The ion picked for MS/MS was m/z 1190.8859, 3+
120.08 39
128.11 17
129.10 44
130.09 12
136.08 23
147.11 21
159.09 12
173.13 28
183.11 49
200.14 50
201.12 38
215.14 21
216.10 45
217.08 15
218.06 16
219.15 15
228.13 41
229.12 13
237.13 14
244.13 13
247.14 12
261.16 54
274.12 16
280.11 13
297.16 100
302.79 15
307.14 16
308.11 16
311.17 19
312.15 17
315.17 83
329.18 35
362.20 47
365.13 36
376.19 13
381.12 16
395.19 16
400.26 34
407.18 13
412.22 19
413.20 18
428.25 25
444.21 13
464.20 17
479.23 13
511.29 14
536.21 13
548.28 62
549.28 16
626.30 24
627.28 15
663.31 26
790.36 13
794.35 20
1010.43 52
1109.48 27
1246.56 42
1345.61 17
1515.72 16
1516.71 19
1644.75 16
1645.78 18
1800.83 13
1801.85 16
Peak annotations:
147.11  y1 +K
261.16  y2 +N
362.20  y3 +T
548.28  y4 +W
663.31  y5 +D
794.35  y6 +M
1010.43  y8 +SE
1109.48  y9 +V
1246.56  y10 +H
1345.61  y11 +V
1515.72  y13 +GL
1644.75  y14 +E
1800.83  y16 +GV
201.12  b2 +VT
315.17  b3 +N
428.25  b4 +L
129.10  y1-18
130.09  y1-17
244.13  y2-17
183.11  b2-18
297.16  b3-18
511.29  b5-18
790.36  b7-17
173.13  a2
400.26  a4
200.14  internal-NL-28
215.14  internal-LT
216.10  internal-TN
217.08  internal-TD
218.06  internal-GC(cam)
219.15  internal-FV-28
228.13  internal-NL
229.12  internal-VE
237.13  internal-VH
247.14  internal-FV
280.11  internal-C(cam)F-28
308.11  internal-C(cam)F
311.17  internal-TNL-18
329.18  internal-TNL
365.13  internal-GC(cam)F
376.19  internal-FVE
381.12  internal-YGC(cam)
407.18  internal-C(cam)FV
444.21  internal-NLTD
464.20  internal-GC(cam)FV
536.21  internal-C(cam)FVE
120.08  imm. F
136.08  imm. Y
159.09  imm. W
1516.71  y13 iso1
Match: VTNLTDYGC(cam)FVEIEEGVEGLVHVSEMDWTNK
Conf.: high, 99%
Calculated mass: 3569.6331 Da | Mass error: +0.8 ppm | Explained intensity: 86% | Observed mass: 3569.636 Da

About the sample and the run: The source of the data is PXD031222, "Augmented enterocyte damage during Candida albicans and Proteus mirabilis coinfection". Species listed for the study: Candida albicans and Proteus mirabilis HI4320. The sample: strain: HI4320; medium: KBM cell culture medium; treatment: none (unconditioned medium); time: 5 h. Digestion protease: trypsin. Tandem mass spectra were obtained on Q Exactive HF.